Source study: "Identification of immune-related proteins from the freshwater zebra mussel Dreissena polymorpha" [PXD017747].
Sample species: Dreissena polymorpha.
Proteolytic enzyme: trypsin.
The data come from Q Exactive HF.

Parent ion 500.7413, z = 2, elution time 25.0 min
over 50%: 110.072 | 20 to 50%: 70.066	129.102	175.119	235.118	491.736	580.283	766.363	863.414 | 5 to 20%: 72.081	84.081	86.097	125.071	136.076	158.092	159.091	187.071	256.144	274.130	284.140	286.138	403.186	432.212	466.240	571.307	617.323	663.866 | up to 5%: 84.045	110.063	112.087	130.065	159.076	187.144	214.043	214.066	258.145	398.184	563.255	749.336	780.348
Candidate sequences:
#1 HPWNAGYR - almost certain
PTMs: none
Calculated mass: 999.4675 Da
Share of listed intensity explained: 69%
Bond coverage: 5 of 7
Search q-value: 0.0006
From protein: Vitellogenin domain-containing protein (DPMN_192633, A0A9D4BFA6)
Residues: 1481-1488
Species: Dreissena polymorpha
Observed mass: 999.468 Da
Residues whose order the peaks leave open: A5-Y7
Fragment assignments:
m/z 70.07: Imm-P
m/z 110.07: Imm-H
m/z 112.09: Imm-R-NH3
m/z 136.08: Imm-Y
m/z 158.09: y1-NH3
m/z 159.09: Imm-W
m/z 175.12: y1
m/z 235.12: b2
m/z 256.14: int PW-CO
m/z 284.14: int PW
m/z 398.18: int PWN
m/z 403.19: b3-H2O
m/z 432.21: y7^2
m/z 466.24: y4
m/z 491.74: parent-H2O^2
m/z 563.26: y5-NH3
m/z 580.28: y5
m/z 749.34: y6-NH3
m/z 766.36: y6
m/z 863.41: y7